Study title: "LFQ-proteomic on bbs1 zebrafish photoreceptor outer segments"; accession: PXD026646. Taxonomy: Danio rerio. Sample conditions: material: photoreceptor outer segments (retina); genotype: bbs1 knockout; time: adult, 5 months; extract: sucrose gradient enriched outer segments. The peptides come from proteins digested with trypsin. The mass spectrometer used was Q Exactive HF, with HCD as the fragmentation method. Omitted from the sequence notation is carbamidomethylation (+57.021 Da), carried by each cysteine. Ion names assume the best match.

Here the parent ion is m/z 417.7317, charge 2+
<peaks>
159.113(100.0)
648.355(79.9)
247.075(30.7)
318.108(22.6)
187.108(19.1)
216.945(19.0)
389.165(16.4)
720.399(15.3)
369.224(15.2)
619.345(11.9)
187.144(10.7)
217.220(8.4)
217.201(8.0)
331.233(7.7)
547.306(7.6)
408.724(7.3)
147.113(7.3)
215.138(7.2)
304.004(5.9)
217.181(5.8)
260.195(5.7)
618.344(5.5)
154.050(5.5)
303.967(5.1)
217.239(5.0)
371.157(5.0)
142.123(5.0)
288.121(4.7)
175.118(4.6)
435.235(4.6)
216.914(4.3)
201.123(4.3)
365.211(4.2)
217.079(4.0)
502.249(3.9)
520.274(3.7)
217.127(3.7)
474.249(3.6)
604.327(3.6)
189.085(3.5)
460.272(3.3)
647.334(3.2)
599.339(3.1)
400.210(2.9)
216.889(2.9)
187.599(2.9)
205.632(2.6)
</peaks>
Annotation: y1+ +K (147.113), y2+ +I (260.195), y3+ +A (331.233), y4+ +E (460.272), y5+ +S (547.306), y6+ +T (648.355), b2+ +SV (187.108), y7-H2O++ (365.211), a2+ (159.113), p-H2O++ (408.724), int TS (189.085), int VT (201.123), int SE (217.079), int TSEA (389.165)
Top candidate: SVTSEAIK
How sure: 0.99
Mods: none
Molecular formula: C35H63N9O14
Precursor error: -0.7 ppm
From protein: Glutathione S-transferase kappa (gstk1, Q6DGU9)
Neutral mass: 833.449 Da